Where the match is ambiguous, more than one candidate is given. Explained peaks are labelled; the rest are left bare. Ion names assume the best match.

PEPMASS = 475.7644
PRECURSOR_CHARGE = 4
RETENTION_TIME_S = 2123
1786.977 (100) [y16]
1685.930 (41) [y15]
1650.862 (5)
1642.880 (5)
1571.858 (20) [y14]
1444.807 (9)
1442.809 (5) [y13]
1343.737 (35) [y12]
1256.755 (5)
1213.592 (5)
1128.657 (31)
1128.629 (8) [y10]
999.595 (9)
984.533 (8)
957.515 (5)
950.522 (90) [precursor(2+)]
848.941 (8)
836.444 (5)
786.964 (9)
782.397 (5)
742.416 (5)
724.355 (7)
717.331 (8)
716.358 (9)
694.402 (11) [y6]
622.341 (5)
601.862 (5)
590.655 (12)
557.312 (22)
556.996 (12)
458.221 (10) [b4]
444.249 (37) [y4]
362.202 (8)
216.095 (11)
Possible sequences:
* ITNEVSKPLSHHIPAEK (prob. 99%)
Modifications: none
Elemental formula: C84H138N24O26
Precursor mass error: +3.7 ppm
Share of listed intensity explained: 62%
Bonds covered: 8 of 16
Order not shown by the fragments: S6-K7, P8-H11, H12-I13, P14-K17

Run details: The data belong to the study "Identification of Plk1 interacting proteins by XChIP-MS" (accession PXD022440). The sample under study is from Xenopus laevis. Sample details: material: chromatin immunoprecipitate from sperm nuclei replicated in egg extract; extract: formaldehyde cross-linked chromatin immunoprecipitation, in-gel tryptic digest. Proteolysis was carried out with trypsin. Spectrometer: TripleTOF 4600.